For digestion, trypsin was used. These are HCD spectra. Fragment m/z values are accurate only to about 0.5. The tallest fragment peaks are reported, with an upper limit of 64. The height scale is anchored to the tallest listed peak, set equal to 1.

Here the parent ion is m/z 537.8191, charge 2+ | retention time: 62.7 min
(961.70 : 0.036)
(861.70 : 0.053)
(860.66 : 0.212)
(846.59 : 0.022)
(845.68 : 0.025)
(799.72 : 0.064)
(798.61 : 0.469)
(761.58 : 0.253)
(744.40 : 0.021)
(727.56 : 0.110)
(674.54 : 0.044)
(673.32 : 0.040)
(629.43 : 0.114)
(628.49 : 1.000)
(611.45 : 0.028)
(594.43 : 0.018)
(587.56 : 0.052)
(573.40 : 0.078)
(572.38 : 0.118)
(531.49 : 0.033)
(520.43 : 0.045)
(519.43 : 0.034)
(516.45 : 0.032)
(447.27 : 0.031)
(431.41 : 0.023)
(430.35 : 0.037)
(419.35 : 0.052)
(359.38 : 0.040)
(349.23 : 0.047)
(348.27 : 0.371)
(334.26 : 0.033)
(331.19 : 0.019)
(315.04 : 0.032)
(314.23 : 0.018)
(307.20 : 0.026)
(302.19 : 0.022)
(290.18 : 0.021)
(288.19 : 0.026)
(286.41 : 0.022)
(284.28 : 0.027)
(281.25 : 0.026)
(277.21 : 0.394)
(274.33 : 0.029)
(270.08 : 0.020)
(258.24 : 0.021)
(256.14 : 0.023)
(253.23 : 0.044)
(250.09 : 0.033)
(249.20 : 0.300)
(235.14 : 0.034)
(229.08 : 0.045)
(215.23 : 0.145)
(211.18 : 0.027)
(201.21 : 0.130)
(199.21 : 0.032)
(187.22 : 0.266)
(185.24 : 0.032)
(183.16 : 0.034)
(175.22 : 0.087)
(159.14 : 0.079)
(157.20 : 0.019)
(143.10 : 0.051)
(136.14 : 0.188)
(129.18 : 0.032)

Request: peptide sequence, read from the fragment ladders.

Charge 2+ and m/z 537.8191 put the neutral mass of the precursor at 1073.624 Da.

The y ions, taken from the C-terminus, build up from water plus a proton (19.018):
y1 175.22: +156.20 = R
y2 288.19: +112.97 = L/I
y3 359.38: +71.19 = A
y4 430.35: +70.97 = A
y5 531.49: +101.14 = T
y6 628.49: +97.00 = P
y7 727.56: +99.07 = V
y8 798.61: +71.05 = A
y9 961.70: +163.09 = Y
Delta mass, final y ion to intact peptide (MH+): 112.93 = L/I

We read the b series from the N-terminus, starting from a proton (1.007):
b2 277.21: +276.20 = a gap, perhaps E + F, or E + M(+15.99), or L/I + Y
b3 348.27: +71.06 = A
b4 447.27: +99.00 = V

Peptide matched to the spectrum: LYAVPTAALR, computed mass 1073.623 Da. The steps do not tell L from I, so the letters chosen there are not shown by the ladders.

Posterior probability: 99%
Fragment ions: Y immonium (136.14), y1-H2O (157.20), y1 (175.22), a2 (249.20), b2 (277.21), y2 (288.19), b3 (348.27), y3 (359.38), a4 (419.35), y4 (430.35), b4 (447.27), a5 (516.45), y5 (531.49), y6-NH3 (611.45), y6 (628.49), y6 M+1 (629.43), y7 (727.56), y8 (798.61), y8 M+1 (799.72), y9 (961.70)